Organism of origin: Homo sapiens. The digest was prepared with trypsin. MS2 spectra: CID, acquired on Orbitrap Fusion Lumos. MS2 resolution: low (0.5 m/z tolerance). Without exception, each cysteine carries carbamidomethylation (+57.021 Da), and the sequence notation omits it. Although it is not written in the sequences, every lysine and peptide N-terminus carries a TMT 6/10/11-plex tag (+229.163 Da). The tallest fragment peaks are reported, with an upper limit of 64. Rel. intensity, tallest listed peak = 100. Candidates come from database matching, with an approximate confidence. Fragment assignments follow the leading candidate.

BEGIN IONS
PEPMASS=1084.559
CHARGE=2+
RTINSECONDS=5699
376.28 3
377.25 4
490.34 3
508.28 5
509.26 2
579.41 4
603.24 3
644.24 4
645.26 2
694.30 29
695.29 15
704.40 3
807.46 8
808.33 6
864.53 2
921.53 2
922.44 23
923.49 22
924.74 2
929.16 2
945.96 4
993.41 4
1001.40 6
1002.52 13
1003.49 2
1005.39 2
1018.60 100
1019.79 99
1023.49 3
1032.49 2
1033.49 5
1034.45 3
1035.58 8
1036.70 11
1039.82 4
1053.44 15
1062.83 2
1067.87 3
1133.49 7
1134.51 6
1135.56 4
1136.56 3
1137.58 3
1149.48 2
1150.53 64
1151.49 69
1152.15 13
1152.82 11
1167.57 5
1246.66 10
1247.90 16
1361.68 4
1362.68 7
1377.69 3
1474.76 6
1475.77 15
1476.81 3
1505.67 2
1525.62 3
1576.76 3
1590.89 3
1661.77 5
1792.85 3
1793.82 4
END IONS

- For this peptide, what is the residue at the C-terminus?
  Lysine [K].

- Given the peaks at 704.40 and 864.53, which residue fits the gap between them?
  Gap 160.13: cysteine (C) with carbamidomethylation, residue mass 160.03.

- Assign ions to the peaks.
  y1 376.28 | b1 377.25 | b2 508.28 | b3 579.41 | b4 694.30 | b4 M+1 695.29 | y4 704.40 | b5 807.46 | y5 864.53 | y6 921.53 | b6 922.44 | y7 1018.60 | b7 1035.58 | b8 1150.53 | y9 1246.66 | y10 1361.68 | y11 1474.76 | b13-17 1661.77 | b14 1792.85 | b14 M+1 1793.82

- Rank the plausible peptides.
  FMADIDLDPGCTLNK - 99%

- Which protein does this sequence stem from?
  Threonine--tRNA ligase 1, cytoplasmic (TARS1, P26639), residues 646 to 660.